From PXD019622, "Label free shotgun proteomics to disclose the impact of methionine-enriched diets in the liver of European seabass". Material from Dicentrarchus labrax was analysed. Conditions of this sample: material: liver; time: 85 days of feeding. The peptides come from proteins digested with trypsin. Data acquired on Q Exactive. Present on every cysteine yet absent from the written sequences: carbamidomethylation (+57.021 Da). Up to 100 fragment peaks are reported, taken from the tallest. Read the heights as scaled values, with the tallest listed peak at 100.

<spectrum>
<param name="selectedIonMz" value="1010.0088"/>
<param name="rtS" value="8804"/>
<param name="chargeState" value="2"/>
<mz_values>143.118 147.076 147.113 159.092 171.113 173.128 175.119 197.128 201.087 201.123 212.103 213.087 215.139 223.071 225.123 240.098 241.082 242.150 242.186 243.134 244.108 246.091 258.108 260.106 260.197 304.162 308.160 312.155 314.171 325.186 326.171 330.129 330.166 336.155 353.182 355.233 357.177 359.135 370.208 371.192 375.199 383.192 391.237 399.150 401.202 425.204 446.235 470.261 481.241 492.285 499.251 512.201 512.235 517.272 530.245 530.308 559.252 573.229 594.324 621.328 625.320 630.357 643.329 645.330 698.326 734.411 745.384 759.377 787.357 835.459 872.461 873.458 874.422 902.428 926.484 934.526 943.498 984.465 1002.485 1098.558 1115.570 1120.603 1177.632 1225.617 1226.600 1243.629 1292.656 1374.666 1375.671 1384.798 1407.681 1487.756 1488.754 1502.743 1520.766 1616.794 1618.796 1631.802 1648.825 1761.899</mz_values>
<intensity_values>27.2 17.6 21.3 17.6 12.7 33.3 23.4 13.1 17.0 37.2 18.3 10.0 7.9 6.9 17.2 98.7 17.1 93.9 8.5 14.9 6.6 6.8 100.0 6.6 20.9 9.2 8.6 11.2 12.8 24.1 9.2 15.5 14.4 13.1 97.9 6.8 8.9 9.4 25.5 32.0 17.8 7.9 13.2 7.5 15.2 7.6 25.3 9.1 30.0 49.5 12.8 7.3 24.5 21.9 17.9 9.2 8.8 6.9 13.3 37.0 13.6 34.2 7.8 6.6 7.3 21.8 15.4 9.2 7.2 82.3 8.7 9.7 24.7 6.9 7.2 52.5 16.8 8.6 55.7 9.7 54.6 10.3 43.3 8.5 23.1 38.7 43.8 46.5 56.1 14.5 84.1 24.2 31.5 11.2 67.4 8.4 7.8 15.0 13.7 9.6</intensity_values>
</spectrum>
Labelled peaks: 147.113: y1 +K | 260.197: y2 +L | 391.237: y3 +M | 492.285: y4 +T | 621.328: y5 +E | 734.411: y6 +L | 835.459: y7 +T | 934.526: y8 +V | 1120.603: y9 +W | 1177.632: y10 +G | 1292.656: y11 +D | 1407.681: y12 +D | 1520.766: y13 +L | 1648.825: y14 +Q | 1761.899: y15 +L | 258.108: b2 +EQ | 371.192: b3 +L | 499.251: b4 +Q | 242.186: y2-H2O | 1502.743: y13-H2O | 1631.802: y14-NH3 | 872.461: y15-H2O++ | 240.098: b2-H2O | 241.082: b2-NH3 | 353.182: b3-H2O | 481.241: b4-H2O | 594.324: b5-H2O | 173.128: int VT-CO | 197.128: int TL-H2O | 201.123: int VT | 215.139: int TL | 225.123: int LE-H2O | 242.150: int QL | 243.134: int LE | 244.108: int GW | 355.233: int LQL | 357.177: int QLD | 359.135: int DGW | 370.208: int QLQ | 470.261: int LQLD | 159.092: imm. W
Possible peptides:
* EQLQLDDGWVTLETMLK, 99%
Share of listed intensity explained: 57%
Backbone bonds with an ion: 15 of 16
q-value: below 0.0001
Protein match: Small RNA binding exonuclease protection factor La (ssb, A0A8C4IQ95)
Residues: 36-52
Organism: Dicentrarchus labrax
Neutral mass: 2018.003 Da
Order not shown by the fragments: E1-Q2